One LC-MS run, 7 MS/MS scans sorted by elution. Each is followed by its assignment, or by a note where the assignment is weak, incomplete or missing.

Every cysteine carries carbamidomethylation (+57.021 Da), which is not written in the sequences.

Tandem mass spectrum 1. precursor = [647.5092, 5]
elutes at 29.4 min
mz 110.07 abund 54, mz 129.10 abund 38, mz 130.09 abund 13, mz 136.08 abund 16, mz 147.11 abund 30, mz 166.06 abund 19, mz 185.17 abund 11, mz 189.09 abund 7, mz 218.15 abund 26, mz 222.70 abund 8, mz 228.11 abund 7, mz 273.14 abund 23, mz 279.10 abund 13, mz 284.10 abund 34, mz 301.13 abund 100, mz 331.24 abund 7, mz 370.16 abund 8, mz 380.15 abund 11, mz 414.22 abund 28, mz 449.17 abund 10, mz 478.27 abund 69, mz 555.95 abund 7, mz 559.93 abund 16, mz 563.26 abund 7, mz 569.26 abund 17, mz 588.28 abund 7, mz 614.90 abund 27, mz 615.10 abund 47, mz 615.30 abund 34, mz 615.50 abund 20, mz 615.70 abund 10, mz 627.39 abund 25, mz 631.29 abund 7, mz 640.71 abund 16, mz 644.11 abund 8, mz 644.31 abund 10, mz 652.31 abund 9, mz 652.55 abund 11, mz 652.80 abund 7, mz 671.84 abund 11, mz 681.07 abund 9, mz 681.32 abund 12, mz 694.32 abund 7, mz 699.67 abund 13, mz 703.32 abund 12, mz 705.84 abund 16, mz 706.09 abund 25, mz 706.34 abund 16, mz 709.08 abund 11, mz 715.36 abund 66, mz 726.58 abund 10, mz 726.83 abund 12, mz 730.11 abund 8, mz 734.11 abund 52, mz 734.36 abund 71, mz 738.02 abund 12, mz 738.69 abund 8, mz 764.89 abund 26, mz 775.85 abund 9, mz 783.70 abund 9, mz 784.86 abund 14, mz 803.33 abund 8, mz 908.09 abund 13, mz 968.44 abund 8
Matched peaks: 110.07 (imm(H)), 129.10 (y1-H2O), 130.09 (y1-NH3), 136.08 (imm(Y)), 147.11 (y1), 218.15 (y2), 273.14 (a2), 301.13 (b2), 331.24 (y3), 414.22 (b3), 478.27 (y9 2+), 555.95 (y16 3+), 569.26 (b15 3+), 614.90 (y29 5+), 615.10 (y29 5+ isotope), 615.30 (y29 5+ 2nd isotope), 615.50 (y29 5+ 3rd isotope), 627.39 (y6), 631.29 (b17 3+), 644.11 (prec-NH3 5+), 644.31 (prec-NH3 5+ isotope), 671.84 (y13 2+), 699.67 (y21 3+), 715.36 (y14 2+), 738.02 (y22 3+), 764.89 (y15 2+), 775.85 (b14-H2O 2+), 783.70 (y23 3+), 784.86 (b14 2+), 968.44 (b27 3+)
Top hit: YHLVDKEHDSAEGSHVSGQSN(+0.98)GRDPQALAK (0.85)
Explained intensity: 61%
Bonds covered: 15 of 29
Taxon: Homo sapiens

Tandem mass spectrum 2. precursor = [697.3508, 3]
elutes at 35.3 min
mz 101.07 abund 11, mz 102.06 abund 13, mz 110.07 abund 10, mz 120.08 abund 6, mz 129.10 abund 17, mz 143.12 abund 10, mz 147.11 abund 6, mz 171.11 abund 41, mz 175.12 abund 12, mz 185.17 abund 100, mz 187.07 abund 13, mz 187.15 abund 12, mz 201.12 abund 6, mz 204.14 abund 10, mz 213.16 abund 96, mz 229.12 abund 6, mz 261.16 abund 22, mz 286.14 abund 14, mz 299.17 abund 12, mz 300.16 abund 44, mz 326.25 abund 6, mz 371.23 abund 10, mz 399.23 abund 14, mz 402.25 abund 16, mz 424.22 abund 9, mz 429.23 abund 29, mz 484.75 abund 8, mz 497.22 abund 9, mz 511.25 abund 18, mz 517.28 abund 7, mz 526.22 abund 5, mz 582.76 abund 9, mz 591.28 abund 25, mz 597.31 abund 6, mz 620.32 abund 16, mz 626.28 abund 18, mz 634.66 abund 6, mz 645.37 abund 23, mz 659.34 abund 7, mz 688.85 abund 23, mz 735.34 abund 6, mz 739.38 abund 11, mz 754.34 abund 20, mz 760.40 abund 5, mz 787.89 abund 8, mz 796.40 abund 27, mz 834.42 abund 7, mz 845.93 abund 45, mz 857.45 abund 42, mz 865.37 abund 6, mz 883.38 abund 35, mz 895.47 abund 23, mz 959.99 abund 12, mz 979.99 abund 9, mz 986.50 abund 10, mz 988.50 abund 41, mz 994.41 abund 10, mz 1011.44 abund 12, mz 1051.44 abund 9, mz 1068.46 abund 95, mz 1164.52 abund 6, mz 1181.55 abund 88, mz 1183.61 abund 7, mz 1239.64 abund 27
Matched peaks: 102.06 (imm(E)), 110.07 (imm(H)), 143.12 (a2), 171.11 (b2), 175.12 (y1), 286.14 (int(GEV)), 300.16 (b3), 371.23 (a4), 399.23 (b4), 402.25 (y3), 429.23 (y7 2+), 484.75 (y8-H2O 2+), 517.28 (y4), 597.31 (y16 3+), 620.32 (y11 2+), 645.37 (y5), 659.34 (y18 3+), 688.85 (y12 2+), 739.38 (y13 2+), 760.40 (y6), 787.89 (y14-NH3 2+), 796.40 (y14 2+), 845.93 (y15 2+), 857.45 (y7), 895.47 (y16 2+), 959.99 (y17 2+), 979.99 (y18-NH3 2+), 986.50 (y8), 988.50 (y18 2+), 1239.64 (y11)
Top hit: LGEVVNTHGPVEPDKDNIR at M+1 (0.90)
Explained intensity: 44%
Bonds covered: 15 of 18
Taxon: Homo sapiens

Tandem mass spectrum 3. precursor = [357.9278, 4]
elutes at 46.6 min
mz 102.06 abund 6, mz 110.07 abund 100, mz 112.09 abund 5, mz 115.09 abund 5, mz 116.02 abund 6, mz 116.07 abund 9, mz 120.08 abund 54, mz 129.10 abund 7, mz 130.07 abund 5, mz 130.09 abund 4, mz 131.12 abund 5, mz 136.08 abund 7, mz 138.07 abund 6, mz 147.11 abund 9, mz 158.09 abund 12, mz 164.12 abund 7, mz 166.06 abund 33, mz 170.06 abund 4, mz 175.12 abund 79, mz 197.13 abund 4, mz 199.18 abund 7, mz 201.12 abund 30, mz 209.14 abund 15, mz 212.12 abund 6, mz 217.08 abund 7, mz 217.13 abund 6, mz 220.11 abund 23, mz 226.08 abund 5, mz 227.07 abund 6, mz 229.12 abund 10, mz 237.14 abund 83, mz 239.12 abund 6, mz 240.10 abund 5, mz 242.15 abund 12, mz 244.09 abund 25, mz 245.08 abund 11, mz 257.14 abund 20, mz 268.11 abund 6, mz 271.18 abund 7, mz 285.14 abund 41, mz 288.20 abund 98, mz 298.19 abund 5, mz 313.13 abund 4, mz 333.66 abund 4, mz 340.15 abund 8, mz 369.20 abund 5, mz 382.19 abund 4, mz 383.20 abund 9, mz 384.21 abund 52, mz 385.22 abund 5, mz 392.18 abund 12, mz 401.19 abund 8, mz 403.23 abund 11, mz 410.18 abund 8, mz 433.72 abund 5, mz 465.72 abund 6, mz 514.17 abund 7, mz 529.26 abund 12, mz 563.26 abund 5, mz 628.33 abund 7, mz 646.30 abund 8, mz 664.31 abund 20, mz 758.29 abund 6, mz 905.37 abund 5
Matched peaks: 110.07 (imm(H)), 112.09 (imm(R-NH3)), 120.08 (imm(F)), 158.09 (y1-NH3), 175.12 (y1), 201.12 (int(DL-CO)), 209.14 (a2), 229.12 (int(DL)), 237.14 (b2), 239.12 (int(HT)), 257.14 (int(HF-CO)), 271.18 (y2-NH3), 285.14 (int(HF)), 288.20 (y2), 382.19 (int(HFP)), 383.20 (b6 2+), 384.21 (b3), 385.22 (y3-H2O), 392.18 (y6-H2O 2+), 401.19 (y6 2+), 403.23 (y3), 433.72 (b7 2+), 465.72 (y7-H2O 2+), 514.17 (int(HTCD)), 529.26 (int(HFPF)), 563.26 (y4), 628.33 (b5), 646.30 (y5-H2O), 664.31 (y5), 758.29 (int(PFHTCD))
Top hit: VHFPFHTCDLR (0.99)
Explained intensity: 73%
Bonds covered: 8 of 10

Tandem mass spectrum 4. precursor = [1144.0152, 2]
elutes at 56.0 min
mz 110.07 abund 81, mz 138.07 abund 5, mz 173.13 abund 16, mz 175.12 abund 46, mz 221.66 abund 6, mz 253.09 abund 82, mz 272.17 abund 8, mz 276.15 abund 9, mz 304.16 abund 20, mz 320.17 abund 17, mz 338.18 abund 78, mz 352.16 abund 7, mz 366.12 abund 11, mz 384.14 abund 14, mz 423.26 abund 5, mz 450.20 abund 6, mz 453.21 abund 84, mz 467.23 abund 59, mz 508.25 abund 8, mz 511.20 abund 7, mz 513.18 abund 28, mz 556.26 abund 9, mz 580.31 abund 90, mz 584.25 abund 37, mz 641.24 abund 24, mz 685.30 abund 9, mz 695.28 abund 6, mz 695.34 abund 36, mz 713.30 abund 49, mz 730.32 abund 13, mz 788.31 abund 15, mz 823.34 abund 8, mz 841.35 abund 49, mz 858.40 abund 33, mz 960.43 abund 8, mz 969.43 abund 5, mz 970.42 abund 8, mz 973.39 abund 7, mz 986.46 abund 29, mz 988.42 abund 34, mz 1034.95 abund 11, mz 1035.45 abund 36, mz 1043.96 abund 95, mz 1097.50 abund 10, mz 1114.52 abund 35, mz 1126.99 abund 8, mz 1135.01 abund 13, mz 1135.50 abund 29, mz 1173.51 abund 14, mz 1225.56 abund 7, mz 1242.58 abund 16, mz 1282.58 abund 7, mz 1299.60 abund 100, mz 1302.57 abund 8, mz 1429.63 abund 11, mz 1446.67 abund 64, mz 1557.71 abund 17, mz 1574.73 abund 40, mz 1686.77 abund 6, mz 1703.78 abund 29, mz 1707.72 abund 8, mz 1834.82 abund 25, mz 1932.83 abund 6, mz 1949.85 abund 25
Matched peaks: 110.07 (imm(H)), 173.13 (a2), 175.12 (y1), 253.09 (int(HD)), 304.16 (y2), 320.17 (b3-H2O), 338.18 (b3), 352.16 (int(VHD)), 384.14 (int(HDM)), 450.20 (y3-NH3), 453.21 (b4), 467.23 (y3), 513.18 (int(HDME)), 556.26 (a5), 580.31 (y4), 584.25 (b5), 685.30 (a6), 695.28 (b6-H2O), 695.34 (y5), 713.30 (b6), 823.34 (b7-H2O), 841.35 (b7), 858.40 (y6), 960.43 (a8), 969.43 (y7-NH3), 970.42 (b8-H2O), 986.46 (y7), 988.42 (b8), 1034.95 (y16-H2O 2+), 1035.45 (y16-NH3 2+), 1043.96 (y16 2+), 1097.50 (y8-NH3), 1114.52 (y8), 1135.01 (prec-H2O 2+), 1135.50 (prec-NH3 2+), 1173.51 (b10), 1225.56 (y9-NH3), 1242.58 (y9), 1282.58 (y10-NH3), 1299.60 (y10), 1429.63 (b12), 1446.67 (y11), 1557.71 (y12-NH3), 1574.73 (y12), 1703.78 (y13), 1707.72 (b14), 1834.82 (y14), 1932.83 (y15-NH3), 1949.85 (y15)
Top hit: TVHDMEQFGQQQYDIYER (0.99)
Explained intensity: 92%
Bonds covered: 16 of 17
Taxon: Homo sapiens

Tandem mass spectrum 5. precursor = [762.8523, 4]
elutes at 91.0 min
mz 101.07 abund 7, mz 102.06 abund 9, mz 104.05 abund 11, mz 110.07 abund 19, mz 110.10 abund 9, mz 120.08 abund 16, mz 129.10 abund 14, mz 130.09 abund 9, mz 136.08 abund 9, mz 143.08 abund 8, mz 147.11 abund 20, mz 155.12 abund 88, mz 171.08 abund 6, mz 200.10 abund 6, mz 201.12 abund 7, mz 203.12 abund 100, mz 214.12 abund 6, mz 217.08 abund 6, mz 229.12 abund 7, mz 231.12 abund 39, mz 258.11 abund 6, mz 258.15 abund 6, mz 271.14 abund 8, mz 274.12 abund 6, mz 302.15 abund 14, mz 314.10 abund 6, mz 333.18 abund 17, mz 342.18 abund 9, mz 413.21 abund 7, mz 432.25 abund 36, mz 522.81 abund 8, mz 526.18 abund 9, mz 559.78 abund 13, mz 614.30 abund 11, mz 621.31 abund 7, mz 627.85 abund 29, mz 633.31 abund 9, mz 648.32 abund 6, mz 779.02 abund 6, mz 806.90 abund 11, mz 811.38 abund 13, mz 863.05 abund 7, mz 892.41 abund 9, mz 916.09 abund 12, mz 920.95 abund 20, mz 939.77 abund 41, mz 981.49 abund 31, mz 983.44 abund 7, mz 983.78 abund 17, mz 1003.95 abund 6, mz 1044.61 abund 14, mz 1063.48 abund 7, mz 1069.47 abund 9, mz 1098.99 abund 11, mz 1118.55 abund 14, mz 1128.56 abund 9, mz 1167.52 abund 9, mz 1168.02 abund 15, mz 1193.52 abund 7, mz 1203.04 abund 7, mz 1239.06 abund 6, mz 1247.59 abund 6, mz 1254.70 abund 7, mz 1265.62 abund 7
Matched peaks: 101.07 (imm(Q)), 102.06 (imm(E)), 104.05 (imm(M)), 110.07 (imm(H)), 120.08 (imm(F)), 129.10 (y1-H2O), 130.09 (y1-NH3), 136.08 (imm(Y)), 143.08 (int(AA)), 147.11 (y1), 200.10 (int(AQ)), 203.12 (a2), 214.12 (int(AAA)), 217.08 (int(TD)), 231.12 (b2), 258.11 (int(QE)), 258.15 (y2-H2O), 271.14 (int(AAQ)), 274.12 (int(MAA)), 302.15 (b3), 333.18 (y3), 342.18 (int(AAAQ)), 432.25 (y4), 559.78 (y10 2+), 648.32 (y6), 811.38 (y7), 892.41 (y24 3+), 916.09 (y25 3+), 939.77 (y26 3+), 981.49 (y9), 983.44 (y27 3+), 983.78 (y27 3+ isotope), 1063.48 (y18 2+), 1098.99 (y19 2+), 1118.55 (y10), 1167.52 (y20 2+), 1168.02 (y20 2+ isotope), 1203.04 (y21 2+), 1247.59 (y11)
Top hit: VMAAAQAAHADDFIQEMEHGIYTDVGEK at M+1 (0.65); or VMAAAQ(+0.98)AAHADDFIQEMEHGIYTDVGEK (0.20)
A deamidated peptide is hard to tell from a heavier isotope of the unmodified one.
Taxon: Homo sapiens

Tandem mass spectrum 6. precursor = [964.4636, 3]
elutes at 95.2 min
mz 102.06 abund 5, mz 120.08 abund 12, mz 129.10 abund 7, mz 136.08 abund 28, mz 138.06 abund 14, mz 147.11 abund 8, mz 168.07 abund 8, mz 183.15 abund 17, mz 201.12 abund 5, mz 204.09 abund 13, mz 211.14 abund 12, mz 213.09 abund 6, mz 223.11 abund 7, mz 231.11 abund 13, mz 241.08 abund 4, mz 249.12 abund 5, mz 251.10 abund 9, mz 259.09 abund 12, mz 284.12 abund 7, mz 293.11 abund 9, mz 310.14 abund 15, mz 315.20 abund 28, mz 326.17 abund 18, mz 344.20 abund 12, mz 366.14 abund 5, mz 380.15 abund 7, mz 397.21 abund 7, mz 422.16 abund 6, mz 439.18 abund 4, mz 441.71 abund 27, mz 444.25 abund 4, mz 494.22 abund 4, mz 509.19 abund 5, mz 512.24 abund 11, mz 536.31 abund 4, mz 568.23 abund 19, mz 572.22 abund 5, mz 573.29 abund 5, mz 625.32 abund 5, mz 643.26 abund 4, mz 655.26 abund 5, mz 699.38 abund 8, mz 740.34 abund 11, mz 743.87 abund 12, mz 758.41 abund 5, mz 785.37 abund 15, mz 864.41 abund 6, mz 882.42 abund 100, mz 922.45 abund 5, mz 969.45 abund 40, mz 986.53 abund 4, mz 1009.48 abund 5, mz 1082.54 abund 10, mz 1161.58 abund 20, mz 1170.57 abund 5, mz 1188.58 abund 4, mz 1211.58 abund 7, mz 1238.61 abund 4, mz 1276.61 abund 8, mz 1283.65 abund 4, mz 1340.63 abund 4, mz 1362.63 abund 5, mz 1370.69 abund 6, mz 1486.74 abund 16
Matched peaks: 102.06 (imm(E)), 120.08 (imm(F)), 129.10 (y1-H2O), 136.08 (imm(Y)), 147.11 (y1), 183.15 (int(LP-CO)), 201.12 (y2-NH3), 211.14 (int(LP)), 213.09 (int(PD)), 223.11 (int(SY-CO)), 231.11 (b2-H2O), 241.08 (int(EE-H2O)), 249.12 (b2), 251.10 (int(SY)), 259.09 (int(EE)), 284.12 (int(PGE)), 293.11 (int(YE)), 310.14 (int(PPD)), 315.20 (y3), 344.20 (b3-H2O), 380.15 (int(SYE)), 397.21 (int(LPGE)), 422.16 (int(YEE)), 439.18 (int(PPDE)), 441.71 (y8 2+), 444.25 (y4), 509.19 (int(SYEE)), 512.24 (int(PGEID)), 568.23 (int(PPDEE)), 573.29 (y5), 625.32 (int(PGEIDI)), 758.41 (b7), 785.37 (y7), 864.41 (y8-H2O), 882.42 (y8), 969.45 (y9), 986.53 (b9), 1082.54 (y10), 1170.57 (b11-H2O), 1188.58 (b11), 1211.58 (y11), 1283.65 (b12-H2O), 1340.63 (y12), 1370.69 (b13-H2O)
Top hit: FTLPGEIDIDSISYEELSPPDEEPAK (0.99)
Explained intensity: 75%
Bonds covered: 14 of 25
Taxon: Homo sapiens
Probably co-isolated: ETPLPIDPSMFPTWPAK/2 at m/z 963.99, with 699.38 (y6), 1161.58 (y10), 1276.61 (y11), 1486.74 (y13)

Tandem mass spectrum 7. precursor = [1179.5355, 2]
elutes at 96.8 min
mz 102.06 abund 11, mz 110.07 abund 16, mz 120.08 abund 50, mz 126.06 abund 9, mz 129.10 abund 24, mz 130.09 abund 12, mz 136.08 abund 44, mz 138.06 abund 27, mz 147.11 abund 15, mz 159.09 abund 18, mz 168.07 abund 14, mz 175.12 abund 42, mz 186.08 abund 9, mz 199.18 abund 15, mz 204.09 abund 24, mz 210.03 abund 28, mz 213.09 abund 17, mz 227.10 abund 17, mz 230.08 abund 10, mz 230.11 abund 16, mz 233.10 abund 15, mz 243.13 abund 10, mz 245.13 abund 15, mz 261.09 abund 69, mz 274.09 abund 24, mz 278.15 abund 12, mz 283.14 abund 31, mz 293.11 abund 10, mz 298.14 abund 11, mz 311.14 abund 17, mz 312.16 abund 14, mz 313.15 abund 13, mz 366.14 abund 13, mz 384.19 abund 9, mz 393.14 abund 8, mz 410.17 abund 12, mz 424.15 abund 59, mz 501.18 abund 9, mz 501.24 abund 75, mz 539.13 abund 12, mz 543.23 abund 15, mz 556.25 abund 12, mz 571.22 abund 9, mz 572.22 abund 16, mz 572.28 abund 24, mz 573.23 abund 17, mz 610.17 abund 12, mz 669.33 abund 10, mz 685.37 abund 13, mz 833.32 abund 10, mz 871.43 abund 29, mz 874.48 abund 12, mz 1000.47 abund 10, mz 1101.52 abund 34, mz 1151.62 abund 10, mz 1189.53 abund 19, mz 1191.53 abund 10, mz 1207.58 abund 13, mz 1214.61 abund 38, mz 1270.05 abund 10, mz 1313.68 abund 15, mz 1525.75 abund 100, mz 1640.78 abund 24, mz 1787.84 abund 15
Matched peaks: 102.06 (imm(E)), 120.08 (imm(F)), 136.08 (imm(Y)), 175.12 (y1), 213.09 (int(DP)), 230.08 (int(ND)), 233.10 (a2), 243.13 (int(EL)), 261.09 (b2), 283.14 (int(YF-CO)), 293.11 (int(EY)), 311.14 (int(YF)), 312.16 (int(PDV)), 410.17 (int(FFD)), 424.15 (b3), 501.24 (y4), 543.23 (a4), 571.22 (b4), 572.28 (y5), 573.23 (int(YFFD)), 685.37 (y6), 833.32 (b6), 871.43 (y8), 1000.47 (y9), 1101.52 (y10), 1214.61 (y11), 1313.68 (y12), 1525.75 (y14), 1640.78 (y15), 1787.84 (y16)
Top hit: MEYFFDPDVLTEGELAPNDR (0.99)
Explained intensity: 63%
Bonds covered: 14 of 19
Taxon: Homo sapiens

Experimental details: The sample material stems from Homo sapiens. Sample details: material: kidney tissue; method: LC-MS/MS, Q Exactive HF. Enzyme used for proteolysis: trypsin. Fragmentation method: HCD.